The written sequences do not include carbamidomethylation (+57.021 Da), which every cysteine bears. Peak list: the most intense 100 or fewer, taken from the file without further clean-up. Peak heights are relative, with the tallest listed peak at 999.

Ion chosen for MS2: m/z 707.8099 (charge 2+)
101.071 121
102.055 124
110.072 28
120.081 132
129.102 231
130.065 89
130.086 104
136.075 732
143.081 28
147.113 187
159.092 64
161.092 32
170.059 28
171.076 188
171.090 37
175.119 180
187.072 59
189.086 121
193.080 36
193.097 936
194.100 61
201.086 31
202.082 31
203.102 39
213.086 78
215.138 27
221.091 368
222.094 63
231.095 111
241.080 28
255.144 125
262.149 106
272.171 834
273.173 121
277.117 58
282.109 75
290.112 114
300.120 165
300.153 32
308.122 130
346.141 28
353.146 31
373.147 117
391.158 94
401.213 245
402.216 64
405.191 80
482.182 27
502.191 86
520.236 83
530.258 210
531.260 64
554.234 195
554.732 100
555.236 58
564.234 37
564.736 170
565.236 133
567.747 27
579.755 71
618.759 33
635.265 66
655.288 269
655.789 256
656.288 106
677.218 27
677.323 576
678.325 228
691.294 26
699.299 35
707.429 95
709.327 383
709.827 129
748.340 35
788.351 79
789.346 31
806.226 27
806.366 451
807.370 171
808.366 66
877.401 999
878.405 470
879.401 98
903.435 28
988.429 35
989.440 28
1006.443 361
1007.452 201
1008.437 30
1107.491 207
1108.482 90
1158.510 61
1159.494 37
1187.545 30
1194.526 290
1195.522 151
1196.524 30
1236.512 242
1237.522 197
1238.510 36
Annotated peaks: [(877.40, "y7"), (193.10, "a2"), (272.17, "y2"), (136.08, "Y immonium"), (677.32, "y5"), (878.41, "y7 13C"), (806.37, "y6"), (221.09, "b2"), (1006.44, "y8"), (1194.53, "y10"), (401.21, "y3"), (678.33, "y5 13C"), (530.26, "y4"), (1107.49, "y9"), (1007.45, "y8 13C"), (171.08, "int. ST-H2O"), (175.12, "y1"), (807.37, "y6 13C"), (1195.52, "y10 13C"), (120.08, "F immonium"), (308.12, "b3"), (255.14, "y2-NH3"), (102.06, "E immonium"), (273.17, "y2 13C"), (189.09, "int. ST"), (290.11, "b3-H2O"), (231.10, "int. TE"), (879.40, "y7 13C2"), (391.16, "b4-H2O"), (788.35, "y6-H2O"), (213.09, "int. TE-H2O"), (808.37, "y6 13C2"), (531.26, "y4 13C"), (402.22, "y3 13C"), (222.09, "b2 13C"), (194.10, "a2 13C"), (277.12, "int. EF"), (203.10, "int. TE-CO"), (699.30, "precursor-NH3++"), (988.43, "y8-H2O"), (161.09, "int. ST-CO"), (201.09, "int. EA"), (1196.52, "y10 13C2"), (989.44, "y8-H2O 13C")]
Candidate sequences:
#1 GYSTEAEFEEPR [0.99]
Precursor error: +0.3 ppm | Matched intensity: 66% | Cleavages seen: 10 of 11 | Neutral mass: 1413.605 Da

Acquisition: Sample from Homo sapiens. Recorded for this sample: strain: K562; treatment: none (nuclear proteome); extract: nuclear extract, FASP digest; method: label-free, SAX fractionation; fraction: SAX pH 3. MS/MS fragmentation: HCD.